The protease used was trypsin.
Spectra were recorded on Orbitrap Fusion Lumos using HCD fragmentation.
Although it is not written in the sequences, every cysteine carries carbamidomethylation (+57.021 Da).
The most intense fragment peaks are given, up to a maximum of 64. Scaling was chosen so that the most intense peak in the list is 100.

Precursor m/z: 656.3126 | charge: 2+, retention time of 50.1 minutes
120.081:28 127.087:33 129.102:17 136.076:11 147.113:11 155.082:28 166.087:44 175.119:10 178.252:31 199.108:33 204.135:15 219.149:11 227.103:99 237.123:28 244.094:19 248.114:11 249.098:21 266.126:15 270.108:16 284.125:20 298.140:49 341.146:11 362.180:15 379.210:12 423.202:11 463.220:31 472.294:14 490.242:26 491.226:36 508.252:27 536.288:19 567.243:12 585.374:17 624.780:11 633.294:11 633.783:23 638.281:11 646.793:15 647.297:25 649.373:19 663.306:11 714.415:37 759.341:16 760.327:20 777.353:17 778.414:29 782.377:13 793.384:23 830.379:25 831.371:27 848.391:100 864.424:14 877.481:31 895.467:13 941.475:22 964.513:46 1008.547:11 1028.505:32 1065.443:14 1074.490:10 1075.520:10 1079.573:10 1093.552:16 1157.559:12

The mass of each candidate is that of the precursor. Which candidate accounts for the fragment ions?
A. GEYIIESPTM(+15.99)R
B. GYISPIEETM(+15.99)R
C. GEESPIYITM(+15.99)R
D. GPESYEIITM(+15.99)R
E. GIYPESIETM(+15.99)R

Result: D, GPESYEIITM(+15.99)R.

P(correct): 0.90
Fragment annotation: 127.087 -> a2, 136.076 -> Y immonium, 155.082 -> b2, 175.119 -> y1, 284.125 -> b3, 423.202 -> y3, 536.288 -> y4, 585.374 -> y5-CH4SO, 649.373 -> y5, 714.415 -> y6-CH4SO, 778.414 -> y6, 877.481 -> y7-CH4SO, 941.475 -> y7, 964.513 -> y8-CH4SO, 1028.505 -> y8, 1093.552 -> y9-CH4SO, 1157.559 -> y9